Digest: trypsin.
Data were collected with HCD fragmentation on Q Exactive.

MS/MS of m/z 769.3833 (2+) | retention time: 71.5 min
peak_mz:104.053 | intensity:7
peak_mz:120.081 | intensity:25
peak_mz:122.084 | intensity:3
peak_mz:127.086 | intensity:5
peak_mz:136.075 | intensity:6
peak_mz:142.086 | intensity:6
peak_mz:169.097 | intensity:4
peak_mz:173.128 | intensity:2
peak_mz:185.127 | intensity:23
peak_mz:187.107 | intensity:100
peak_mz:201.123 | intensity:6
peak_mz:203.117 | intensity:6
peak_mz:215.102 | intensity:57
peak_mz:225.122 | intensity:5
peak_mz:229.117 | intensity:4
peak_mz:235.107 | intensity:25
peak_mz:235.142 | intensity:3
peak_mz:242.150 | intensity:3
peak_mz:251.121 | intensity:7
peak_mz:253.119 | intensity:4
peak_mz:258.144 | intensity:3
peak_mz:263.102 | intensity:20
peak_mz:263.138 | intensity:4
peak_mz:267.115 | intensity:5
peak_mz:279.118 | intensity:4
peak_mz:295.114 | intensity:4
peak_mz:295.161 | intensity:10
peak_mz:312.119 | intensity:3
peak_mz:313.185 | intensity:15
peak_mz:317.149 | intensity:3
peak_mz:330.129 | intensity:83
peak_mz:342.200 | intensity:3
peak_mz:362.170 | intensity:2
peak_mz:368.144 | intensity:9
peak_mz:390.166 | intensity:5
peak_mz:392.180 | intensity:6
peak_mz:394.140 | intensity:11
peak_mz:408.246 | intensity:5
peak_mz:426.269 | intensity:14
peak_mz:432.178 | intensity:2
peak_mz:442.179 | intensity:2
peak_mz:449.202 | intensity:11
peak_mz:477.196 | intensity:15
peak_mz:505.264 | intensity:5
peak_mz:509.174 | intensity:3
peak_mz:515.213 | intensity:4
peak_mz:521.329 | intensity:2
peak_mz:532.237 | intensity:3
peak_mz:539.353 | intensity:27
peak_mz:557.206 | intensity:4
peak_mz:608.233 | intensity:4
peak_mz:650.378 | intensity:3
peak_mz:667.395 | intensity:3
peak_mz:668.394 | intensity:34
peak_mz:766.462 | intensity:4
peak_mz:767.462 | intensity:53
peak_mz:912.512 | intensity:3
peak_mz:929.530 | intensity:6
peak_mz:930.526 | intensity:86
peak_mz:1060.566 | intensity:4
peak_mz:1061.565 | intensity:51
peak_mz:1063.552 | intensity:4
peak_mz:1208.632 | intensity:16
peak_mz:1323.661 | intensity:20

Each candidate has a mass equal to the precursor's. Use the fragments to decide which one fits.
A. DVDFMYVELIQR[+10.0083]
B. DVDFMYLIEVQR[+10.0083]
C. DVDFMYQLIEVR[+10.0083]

Choice A, DVDFMYVELIQR[+10.0083].

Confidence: 0.99
Ion assignments: [(185.127, "y1"), (313.185, "y2"), (426.269, "y3"), (539.353, "y4"), (668.394, "y5"), (767.462, "y6"), (930.526, "y7"), (1061.565, "y8"), (1208.632, "y9"), (1323.661, "y10"), (215.102, "b2"), (330.129, "b3"), (477.196, "b4"), (608.233, "b5"), (650.378, "y5-H2O"), (912.512, "y7-H2O"), (312.119, "b3-H2O"), (187.107, "a2"), (449.202, "a4"), (201.123, "int. VE-CO"), (229.117, "int. VE"), (235.107, "int. DF-CO"), (235.142, "int. YV-CO"), (242.150, "int. IQ"), (263.102, "int. DF"), (263.138, "int. YV"), (342.200, "int. VEL"), (362.170, "int. VDF"), (392.180, "int. YVE"), (394.140, "int. DFM"), (442.179, "int. FMY"), (505.264, "int. YVEL"), (557.206, "int. DFMY"), (104.053, "M immonium"), (120.081, "F immonium"), (136.075, "Y immonium")]